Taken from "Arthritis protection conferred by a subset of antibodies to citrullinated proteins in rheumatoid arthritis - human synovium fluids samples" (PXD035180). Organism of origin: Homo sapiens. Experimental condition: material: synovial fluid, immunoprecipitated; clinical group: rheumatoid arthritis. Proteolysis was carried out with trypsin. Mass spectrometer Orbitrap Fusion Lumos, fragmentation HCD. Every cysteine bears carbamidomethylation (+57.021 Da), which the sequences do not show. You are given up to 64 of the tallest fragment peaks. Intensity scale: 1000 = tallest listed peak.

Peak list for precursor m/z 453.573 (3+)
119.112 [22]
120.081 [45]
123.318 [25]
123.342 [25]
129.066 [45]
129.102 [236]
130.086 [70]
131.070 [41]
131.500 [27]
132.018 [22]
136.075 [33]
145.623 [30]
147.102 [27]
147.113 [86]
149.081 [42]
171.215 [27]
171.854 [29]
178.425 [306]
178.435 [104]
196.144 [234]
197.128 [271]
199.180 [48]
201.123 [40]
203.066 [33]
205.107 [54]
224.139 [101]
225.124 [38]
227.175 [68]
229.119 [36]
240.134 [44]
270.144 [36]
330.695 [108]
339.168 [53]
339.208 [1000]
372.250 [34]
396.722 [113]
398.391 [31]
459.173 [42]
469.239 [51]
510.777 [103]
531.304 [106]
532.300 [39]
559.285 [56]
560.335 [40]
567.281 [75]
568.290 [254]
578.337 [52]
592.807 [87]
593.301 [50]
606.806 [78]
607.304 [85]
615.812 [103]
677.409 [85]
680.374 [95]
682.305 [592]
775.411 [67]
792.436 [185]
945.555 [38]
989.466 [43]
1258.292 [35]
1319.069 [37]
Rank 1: QID(-h2o)DIDVRFQK (confidence 85%)
PTMs: dehydration on D3; Chemical formula: C60H95N17O19; Intensity explained: 58%; Cleavages seen: 7 of 10; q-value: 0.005; Organism: Homo sapiens; Order not fixed by the main ion series: Q1-I2, D4-I5, F9-Q10
Explained peaks: 120.08 [imm(F)], 129.10 [y1-18], 130.09 [y1-17], 147.11 [y1], 201.12 [int. DI-28], 224.14 [b2-18], 225.12 [b2-17], 229.12 [int. DI], 330.70 [y5-17^2], 339.17 [b3], 339.21 [y5^2], 396.72 [y6^2], 469.24 [b8^2], 510.78 [y8^2], 531.30 [int. VRFQ], 559.29 [y9^2], 567.28 [b5], 578.34 [y4], 606.81 [b10^2], 607.30 [b10^2 isotope], 677.41 [y5], 682.31 [b6], 775.41 [y6-17], 792.44 [y6]